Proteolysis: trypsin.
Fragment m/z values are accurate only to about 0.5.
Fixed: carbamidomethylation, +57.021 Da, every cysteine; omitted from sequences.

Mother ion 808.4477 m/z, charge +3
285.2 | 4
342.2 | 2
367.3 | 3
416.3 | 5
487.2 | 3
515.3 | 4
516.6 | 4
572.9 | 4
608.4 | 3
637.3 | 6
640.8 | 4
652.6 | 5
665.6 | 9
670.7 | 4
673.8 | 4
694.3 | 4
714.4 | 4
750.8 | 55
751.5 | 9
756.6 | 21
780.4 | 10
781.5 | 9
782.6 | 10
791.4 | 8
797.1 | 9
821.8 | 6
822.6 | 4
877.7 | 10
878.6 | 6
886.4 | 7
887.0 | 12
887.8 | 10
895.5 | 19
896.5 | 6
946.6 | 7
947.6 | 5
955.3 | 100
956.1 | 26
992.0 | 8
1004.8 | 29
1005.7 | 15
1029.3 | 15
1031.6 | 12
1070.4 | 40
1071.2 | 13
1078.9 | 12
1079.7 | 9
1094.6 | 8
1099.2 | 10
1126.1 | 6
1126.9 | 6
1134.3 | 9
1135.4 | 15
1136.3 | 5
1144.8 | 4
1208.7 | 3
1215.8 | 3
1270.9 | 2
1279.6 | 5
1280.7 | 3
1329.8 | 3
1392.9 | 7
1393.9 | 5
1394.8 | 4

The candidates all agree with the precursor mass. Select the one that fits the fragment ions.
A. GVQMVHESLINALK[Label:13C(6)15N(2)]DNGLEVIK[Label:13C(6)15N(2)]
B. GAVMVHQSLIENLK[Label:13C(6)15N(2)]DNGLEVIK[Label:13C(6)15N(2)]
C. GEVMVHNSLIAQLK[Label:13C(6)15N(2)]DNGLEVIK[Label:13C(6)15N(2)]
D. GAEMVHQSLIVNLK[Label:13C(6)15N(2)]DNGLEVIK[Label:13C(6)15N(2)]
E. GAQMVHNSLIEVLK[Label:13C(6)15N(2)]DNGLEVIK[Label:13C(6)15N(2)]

Answer A: GVQMVHESLINALK[Label:13C(6)15N(2)]DNGLEVIK[Label:13C(6)15N(2)]. Compare the matched b and y ions: 30 for A, 15 for B, 15 for C, 13 for D and 14 for E.

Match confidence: confident
Peak annotations:
955.3  y17++
750.8  y20-H2O+++ or y20-NH3+++
1070.4  y19++
1004.8  y18++
895.5  y8+
1029.3  b19++
1135.4  b21++
1078.9  b20++
1031.6  y9+
887.0  y16++
780.4  y7+
877.7  y16-H2O++ or y8-H2O+
1134.3  y20++
665.6  y12++
1094.6  b10+
1392.9  b13+
896.5  y8+ isotope
1279.6  b12+
416.3  b4+
1393.9  b13+ isotope
572.9  y10++
1144.8  y10+
515.3  b5+
285.2  b3+
1280.7  b12+ isotope
1215.8  y11+
1208.7  b11+
367.3  y3+
608.4  y11++
1329.8  y12+